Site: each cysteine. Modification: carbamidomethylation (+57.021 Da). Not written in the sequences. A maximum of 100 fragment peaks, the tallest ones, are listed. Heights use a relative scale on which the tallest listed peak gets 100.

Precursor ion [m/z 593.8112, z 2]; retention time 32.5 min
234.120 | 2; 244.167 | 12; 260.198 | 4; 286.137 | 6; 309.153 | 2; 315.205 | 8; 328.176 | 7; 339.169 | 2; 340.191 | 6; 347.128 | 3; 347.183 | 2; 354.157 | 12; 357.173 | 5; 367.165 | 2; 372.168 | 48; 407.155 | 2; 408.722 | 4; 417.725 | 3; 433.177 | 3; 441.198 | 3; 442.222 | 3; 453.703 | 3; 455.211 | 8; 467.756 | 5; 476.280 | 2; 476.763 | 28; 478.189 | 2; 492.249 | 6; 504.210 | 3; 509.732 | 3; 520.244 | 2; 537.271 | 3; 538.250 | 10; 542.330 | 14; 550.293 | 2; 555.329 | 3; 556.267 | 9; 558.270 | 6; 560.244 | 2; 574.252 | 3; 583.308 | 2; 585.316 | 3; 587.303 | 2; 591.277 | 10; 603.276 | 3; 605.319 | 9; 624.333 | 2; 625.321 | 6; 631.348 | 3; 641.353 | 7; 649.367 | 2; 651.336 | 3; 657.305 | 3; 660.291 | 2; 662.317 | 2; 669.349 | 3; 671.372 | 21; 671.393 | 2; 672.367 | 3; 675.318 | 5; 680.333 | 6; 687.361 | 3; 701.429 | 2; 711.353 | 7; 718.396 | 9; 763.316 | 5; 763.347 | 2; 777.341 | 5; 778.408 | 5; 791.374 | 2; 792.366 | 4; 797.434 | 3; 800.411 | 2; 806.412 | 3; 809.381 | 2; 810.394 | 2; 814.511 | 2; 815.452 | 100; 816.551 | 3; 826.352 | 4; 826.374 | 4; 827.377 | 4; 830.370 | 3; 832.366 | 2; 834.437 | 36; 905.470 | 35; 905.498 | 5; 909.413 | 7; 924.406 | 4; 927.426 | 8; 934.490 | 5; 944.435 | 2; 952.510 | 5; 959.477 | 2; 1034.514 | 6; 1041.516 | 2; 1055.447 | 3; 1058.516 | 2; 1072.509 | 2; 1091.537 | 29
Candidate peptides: {"SFHPIEDTLK": "secure"}
Modifications: none | Chemical formula: C54H83N13O17 | Matched intensity: 42% | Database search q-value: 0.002 | Peptide ends: one end was not made by the enzyme | Residues whose order the peaks leave open: L9-K10
Peak labels:
| m/z | ion |
|---|---|
| 260.198 | y2 |
| 476.280 | y4 |
| 605.319 | y5 |
| 718.396 | y6 |
| 815.452 | y7 |
| 952.510 | y8 |
| 476.763 | y8²⁺ |
| 550.293 | y9²⁺ |
| 372.168 | b3 |
| 711.353 | b6 |
| 826.374 | b7 |
| 927.426 | b8 |
| 587.303 | y5-H2O |
| 797.434 | y7-H2O |
| 934.490 | y8-H2O |
| 467.756 | y8-H2O²⁺ |
| 354.157 | b3-H2O |
| 909.413 | b8-H2O |
| 455.211 | b8-H2O²⁺ |
| 340.191 | PIE internal |
| 556.267 | PIEDT internal |
| 669.349 | PIEDTL internal |
| 827.377 | b7 13C |

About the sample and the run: Taxon: Adineta vaga. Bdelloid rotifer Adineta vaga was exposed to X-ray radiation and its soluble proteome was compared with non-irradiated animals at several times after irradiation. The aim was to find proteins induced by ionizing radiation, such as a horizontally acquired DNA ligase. Sample details: material: whole animal soluble protein extract. Proteolysis: trypsin. Recorded on timsTOF Pro.